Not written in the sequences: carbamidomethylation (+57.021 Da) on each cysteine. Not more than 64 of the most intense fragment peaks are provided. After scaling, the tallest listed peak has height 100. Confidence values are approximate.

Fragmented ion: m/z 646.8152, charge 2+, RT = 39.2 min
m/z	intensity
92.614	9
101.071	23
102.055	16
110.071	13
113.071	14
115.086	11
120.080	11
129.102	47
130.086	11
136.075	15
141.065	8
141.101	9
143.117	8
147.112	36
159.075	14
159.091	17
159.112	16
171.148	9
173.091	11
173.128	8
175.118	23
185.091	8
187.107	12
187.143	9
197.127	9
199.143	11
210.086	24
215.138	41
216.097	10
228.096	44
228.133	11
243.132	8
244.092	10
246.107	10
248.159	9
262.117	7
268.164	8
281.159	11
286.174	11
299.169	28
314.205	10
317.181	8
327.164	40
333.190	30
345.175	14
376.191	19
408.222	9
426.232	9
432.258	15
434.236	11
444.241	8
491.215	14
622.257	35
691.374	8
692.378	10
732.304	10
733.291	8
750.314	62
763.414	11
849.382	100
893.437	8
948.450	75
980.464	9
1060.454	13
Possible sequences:
1. GTSVVVQMDNSR, probability 99%
Molecular formula: C51H89N17O20S
Monoisotopic mass: 1291.6190 Da
Matched intensity: 52%
Bond coverage: 9 of 11
Organism: Sparus aurata
Observed mass: 1291.616 Da
Fragment ions: y7 = 849.38 | y8 = 948.45 | y6 = 750.31 | b3-H2O = 228.10 | b4-H2O = 327.16 | y5 = 622.26 | imm(Q) = 101.07 | y1 = 175.12 | y3 = 376.19 | internal SV-CO = 159.11 | b4 = 345.18 | y4 = 491.22 | b2 = 159.08 | internal SV = 187.11 | internal SVV = 286.17 | internal VQ = 228.13 | internal VV = 199.14 | b3 = 246.11 | y6-H2O = 732.30 | internal VV-CO = 171.15 | b5-H2O = 426.23 | a4 = 317.18 | internal SVV-H2O = 268.16 | b2-H2O = 141.07 | y6-NH3 = 733.29 | b5 = 444.24

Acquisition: Organism(s): Sparus aurata. Recorded for this sample: material: skin mucus; treatment: hypoxia. The proteins were cleaved with trypsin. MS used: Q Exactive.